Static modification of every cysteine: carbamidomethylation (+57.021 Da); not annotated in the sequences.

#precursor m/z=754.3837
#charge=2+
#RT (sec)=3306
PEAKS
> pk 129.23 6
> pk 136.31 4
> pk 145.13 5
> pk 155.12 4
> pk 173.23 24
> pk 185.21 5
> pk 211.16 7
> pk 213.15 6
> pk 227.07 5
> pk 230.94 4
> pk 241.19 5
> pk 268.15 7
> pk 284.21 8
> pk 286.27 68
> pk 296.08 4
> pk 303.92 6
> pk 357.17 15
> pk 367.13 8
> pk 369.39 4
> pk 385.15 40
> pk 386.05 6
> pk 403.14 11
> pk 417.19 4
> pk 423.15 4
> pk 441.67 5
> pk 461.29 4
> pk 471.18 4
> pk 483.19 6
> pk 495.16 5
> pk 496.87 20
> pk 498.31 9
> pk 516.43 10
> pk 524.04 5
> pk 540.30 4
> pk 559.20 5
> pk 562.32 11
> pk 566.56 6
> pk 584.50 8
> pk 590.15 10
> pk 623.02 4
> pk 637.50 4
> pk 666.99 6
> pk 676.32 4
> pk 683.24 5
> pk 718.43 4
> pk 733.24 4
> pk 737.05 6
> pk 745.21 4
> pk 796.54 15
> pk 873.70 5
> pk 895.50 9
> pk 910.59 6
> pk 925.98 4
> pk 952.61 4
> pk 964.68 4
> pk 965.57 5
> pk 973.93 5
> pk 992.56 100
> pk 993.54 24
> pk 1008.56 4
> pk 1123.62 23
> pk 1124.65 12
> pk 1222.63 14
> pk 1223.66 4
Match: TAIVMPVYNEGSAR (confidence 90%)
PTMs: none
Formula: C65H106N18O21S
Calculated mass: 1506.7501 Da
Neutral mass: 1506.753 Da
Order not fixed by the main ion series: T1-A2, Y8-R14
What each peak is: 796.54 y7, 895.50 y8 +V, 992.56 y9 +P, 496.87 y9++, 1123.62 y10 +M, 562.32 y10++, 1222.63 y11 +V, 173.23 b2 +TA, 286.27 b3 +I, 385.15 b4 +V, 516.43 b5 +M, 155.12 b2-H2O, 498.31 b5-H2O, 145.13 a2, 386.05 b4 M+1, 993.54 y9 M+1, 1124.65 y10 M+1, 1223.66 y11 M+1

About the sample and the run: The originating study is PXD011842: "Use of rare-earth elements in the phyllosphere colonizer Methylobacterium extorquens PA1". The sample was prepared from Methylorubrum extorquens PA1. Conditions of this sample: strain: PA1; material: bacterial cells. The peptides come from proteins digested with trypsin. Fragmentation was carried out by HCD, with Orbitrap Fusion as the instrument. Fragments were measured at unit resolution, so match them within 0.5 m/z.